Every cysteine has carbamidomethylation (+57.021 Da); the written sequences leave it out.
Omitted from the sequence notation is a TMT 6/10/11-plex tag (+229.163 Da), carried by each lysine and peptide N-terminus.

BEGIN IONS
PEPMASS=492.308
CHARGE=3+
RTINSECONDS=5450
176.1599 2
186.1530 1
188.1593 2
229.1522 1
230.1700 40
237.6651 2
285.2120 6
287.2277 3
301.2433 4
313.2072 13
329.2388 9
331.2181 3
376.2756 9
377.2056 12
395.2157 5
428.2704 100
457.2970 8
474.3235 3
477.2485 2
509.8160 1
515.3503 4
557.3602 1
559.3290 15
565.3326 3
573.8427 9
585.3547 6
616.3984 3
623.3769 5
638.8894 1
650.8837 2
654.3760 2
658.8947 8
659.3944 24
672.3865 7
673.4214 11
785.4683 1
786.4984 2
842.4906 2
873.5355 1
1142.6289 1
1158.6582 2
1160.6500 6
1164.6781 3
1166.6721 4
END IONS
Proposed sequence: VQQSLGTRK (0.99)
Modifications: only the fixed ones
Formula: C58[13C]8H117N17[15N]2O18
Matched intensity: 35%
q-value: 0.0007
Observed mass: 1473.902 Da
Identified fragments: 230.17 = whole tag | 301.24 = a1 | 329.24 = b1 | 376.28 = y1 | 457.30 = b2 | 509.82 = y7²⁺ | 515.35 = y2-NH3 | 557.36 = a3 | 565.33 = y8-NH3²⁺ | 573.84 = y8²⁺ | 585.35 = b3 | 616.40 = y3-NH3 | 654.38 = b4-H2O | 672.39 = b4 | 673.42 = y4-NH3 | 785.47 = b5 | 786.50 = y5-NH3 | 842.49 = b6 | 873.54 = y6-NH3

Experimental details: The sample was prepared from Homo sapiens. Conditions of this sample: material: lung tissue; clinical group: never-smoker lung adenocarcinoma without EGFR or ALK alteration; extract: tryptic peptides, high-pH reversed-phase fraction, global proteome; fraction: 12. Proteins were cut into peptides with trypsin. Tandem mass spectra were obtained on Q Exactive by means of HCD fragmentation.